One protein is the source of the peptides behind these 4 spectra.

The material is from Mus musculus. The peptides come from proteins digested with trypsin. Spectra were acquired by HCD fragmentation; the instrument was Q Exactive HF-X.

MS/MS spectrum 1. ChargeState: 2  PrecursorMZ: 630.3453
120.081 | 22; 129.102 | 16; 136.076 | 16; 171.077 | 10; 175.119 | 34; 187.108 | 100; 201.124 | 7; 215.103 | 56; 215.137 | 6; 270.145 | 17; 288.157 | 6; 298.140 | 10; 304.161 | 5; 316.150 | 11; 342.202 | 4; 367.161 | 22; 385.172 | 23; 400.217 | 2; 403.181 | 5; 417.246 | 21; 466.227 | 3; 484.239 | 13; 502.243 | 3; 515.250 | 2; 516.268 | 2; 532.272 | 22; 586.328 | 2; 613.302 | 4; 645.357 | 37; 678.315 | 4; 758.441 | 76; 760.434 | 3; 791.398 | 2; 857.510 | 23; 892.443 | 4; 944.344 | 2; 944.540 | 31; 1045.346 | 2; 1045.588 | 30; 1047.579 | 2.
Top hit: DVTSVLIDLER
Confidence in the match: 0.99
Ion assignments: a2 = 187.11; y6 = 758.44; b2 = 215.10; y5 = 645.36; y1 = 175.12; y8 = 944.54; y9 = 1045.59; y7 = 857.51; b4-H2O = 385.17; y4 = 532.27; y3 = 417.25; b5-H2O = 484.24; b3 = 316.15; b3-H2O = 298.14; int VT = 201.12; a3 = 288.16; y2 = 304.16; b4 = 403.18; int LID = 342.20; y4-NH3 = 515.25; y3-NH3 = 400.22

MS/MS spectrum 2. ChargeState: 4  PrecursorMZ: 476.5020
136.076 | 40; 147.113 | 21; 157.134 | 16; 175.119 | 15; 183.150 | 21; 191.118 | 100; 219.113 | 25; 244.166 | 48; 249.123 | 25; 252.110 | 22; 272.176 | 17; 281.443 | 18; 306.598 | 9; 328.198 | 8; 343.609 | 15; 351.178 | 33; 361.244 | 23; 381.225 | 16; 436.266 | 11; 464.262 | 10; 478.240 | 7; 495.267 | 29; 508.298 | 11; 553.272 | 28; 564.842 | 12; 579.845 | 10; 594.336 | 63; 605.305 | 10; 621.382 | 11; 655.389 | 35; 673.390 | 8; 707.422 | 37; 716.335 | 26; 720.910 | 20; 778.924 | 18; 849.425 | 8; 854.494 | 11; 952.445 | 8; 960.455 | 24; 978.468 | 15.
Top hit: AFEDGLRYPFIVNHPK
Confidence in the match: 0.99
Ion assignments: y3++ = 191.12; y5 = 594.34; y2 = 244.17; Y immonium = 136.08; y6 = 707.42; int VNH = 351.18; y4 = 495.27; b2 = 219.11; int NH = 252.11; y1 = 147.11; y12++ = 720.91; y3 = 381.23; y7 = 854.49; int IVNH = 464.26; b8 = 952.45; y4-NH3 = 478.24

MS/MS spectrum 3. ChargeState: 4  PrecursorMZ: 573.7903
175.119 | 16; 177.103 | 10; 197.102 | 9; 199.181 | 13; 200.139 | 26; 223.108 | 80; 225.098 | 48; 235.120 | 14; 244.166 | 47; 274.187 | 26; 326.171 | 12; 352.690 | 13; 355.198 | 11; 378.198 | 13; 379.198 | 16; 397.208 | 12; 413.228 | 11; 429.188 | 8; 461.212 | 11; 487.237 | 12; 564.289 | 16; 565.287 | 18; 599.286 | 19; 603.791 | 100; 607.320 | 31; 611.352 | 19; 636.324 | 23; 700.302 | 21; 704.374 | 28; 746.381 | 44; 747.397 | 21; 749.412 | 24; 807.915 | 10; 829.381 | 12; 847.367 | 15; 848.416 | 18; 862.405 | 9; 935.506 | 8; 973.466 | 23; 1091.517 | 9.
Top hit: SHGFAAEFKLIDQSGPPHEPK
Confidence in the match: 0.99
Ion assignments: b2 = 225.10; y2 = 244.17; y5 = 607.32; y6 = 704.37; b7 = 700.30; b8 = 847.37; y6++ = 352.69; y3-H2O = 355.20; int PPHE = 461.21; a2 = 197.10; y10 = 1091.52; b4 = 429.19

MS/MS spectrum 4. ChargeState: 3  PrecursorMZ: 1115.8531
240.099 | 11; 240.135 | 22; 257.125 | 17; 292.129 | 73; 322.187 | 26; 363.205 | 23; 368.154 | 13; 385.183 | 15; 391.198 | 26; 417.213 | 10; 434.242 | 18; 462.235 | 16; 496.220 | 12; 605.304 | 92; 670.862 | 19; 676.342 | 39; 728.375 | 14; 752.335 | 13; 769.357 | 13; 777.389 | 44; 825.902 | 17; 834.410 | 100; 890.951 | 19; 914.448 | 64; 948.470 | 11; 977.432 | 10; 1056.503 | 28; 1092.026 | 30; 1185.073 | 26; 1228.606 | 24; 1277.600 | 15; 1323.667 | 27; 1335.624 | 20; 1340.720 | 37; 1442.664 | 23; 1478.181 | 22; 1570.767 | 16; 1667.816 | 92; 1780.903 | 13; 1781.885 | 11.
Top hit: AGYVASENGQWATDDIPDNLNSIHTAPGEFR
Confidence in the match: 0.99
Ion assignments: y15++ = 834.41; y15 = 1667.82; y5 = 605.30; b3 = 292.13; y8 = 914.45; y7 = 777.39; y6 = 676.34; y20++ = 1092.03; y19++ = 1056.50; b4 = 391.20; y2 = 322.19; y21++ = 1185.07; y11 = 1228.61; a4 = 363.21; y26++ = 1442.66; y27++ = 1478.18; y16++ = 890.95; a5 = 434.24; y15-NH3++ = 825.90; y14 = 1570.77; b5 = 462.24; y23++ = 1277.60; y13++ = 728.38; y16 = 1780.90; y17++ = 948.47; b10 = 977.43

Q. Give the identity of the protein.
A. Double-stranded RNA-specific adenosine deaminase (Adar, Q99MU3).

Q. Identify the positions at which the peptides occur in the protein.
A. DVTSVLIDLER (282-292), AGYVASENGQWATDDIPDNLNSIHTAPGEFR (397-427), SHGFAAEFKLIDQSGPPHEPK (686-706), AFEDGLRYPFIVNHPK (1039-1054).

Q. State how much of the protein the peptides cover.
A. 79 of 1178 residues covered (7%).